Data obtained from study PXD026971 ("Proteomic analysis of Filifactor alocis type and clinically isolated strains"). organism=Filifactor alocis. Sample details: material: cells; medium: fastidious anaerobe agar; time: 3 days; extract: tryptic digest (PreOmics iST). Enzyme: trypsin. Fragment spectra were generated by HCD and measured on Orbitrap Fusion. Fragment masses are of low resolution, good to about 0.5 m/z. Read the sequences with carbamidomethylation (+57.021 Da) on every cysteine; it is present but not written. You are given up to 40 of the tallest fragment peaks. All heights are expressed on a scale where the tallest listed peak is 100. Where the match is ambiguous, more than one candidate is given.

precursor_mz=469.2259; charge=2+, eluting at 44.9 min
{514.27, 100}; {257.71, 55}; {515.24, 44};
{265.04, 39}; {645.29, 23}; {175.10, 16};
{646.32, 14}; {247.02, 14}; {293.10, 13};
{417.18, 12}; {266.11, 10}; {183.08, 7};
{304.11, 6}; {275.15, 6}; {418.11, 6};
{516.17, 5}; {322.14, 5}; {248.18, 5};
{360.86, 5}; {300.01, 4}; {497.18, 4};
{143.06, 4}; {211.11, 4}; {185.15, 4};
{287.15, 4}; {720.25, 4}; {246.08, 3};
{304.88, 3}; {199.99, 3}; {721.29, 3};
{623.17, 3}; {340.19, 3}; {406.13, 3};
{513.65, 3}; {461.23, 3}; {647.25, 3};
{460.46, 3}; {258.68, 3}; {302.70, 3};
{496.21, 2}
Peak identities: y1 = 175.10, y4++ = 257.71, a2 = 265.04, b2-H2O = 275.15, y2-NH3 = 287.15, b2 = 293.10, y2 = 304.11, b3-H2O = 406.13, y3 = 417.18, y4-H2O = 496.21, y4-NH3 = 497.18, y4 = 514.27, y4 iso1 = 515.24, y5 = 645.29
Putative peptide: EYMPIER
Match confidence: secure
Modifications: none
Calculated monoisotopic mass: 936.4375 Da
Precursor error: -0.3 ppm
Intensity explained: 72%
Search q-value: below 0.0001
Organism: Filifactor alocis
Observed mass: 936.437 Da